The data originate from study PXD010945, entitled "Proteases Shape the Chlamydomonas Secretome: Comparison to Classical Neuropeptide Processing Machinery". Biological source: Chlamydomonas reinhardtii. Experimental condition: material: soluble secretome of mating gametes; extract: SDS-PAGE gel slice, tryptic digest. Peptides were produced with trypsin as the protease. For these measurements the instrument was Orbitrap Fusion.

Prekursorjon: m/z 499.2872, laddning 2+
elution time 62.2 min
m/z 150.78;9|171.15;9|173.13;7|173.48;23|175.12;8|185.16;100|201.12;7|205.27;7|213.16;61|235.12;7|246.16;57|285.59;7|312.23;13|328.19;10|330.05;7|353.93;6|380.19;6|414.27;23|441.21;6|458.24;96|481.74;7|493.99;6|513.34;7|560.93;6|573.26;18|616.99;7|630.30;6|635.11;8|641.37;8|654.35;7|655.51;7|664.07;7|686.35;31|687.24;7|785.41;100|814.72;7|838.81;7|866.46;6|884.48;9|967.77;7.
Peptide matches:
- IVVLDPDAR	0.99
PTMs: none; Monoisotopic mass: 996.5604 Da; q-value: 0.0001; From protein: procollagen-proline 4-dioxygenase (CHLRE_14g626200v5, A0A2K3CYD1); Protein positions: 36-44
Fragment annotation:
m/z 175.12: y1 +R
m/z 246.16: y2 +A
m/z 458.24: y4 +PD
m/z 573.26: y5 +D
m/z 686.35: y6 +L
m/z 785.41: y7 +V
m/z 884.48: y8 +V
m/z 213.16: b2 +IV
m/z 312.23: b3 +V
m/z 441.21: y4-NH3
m/z 185.16: a2
m/z 328.19: int VLD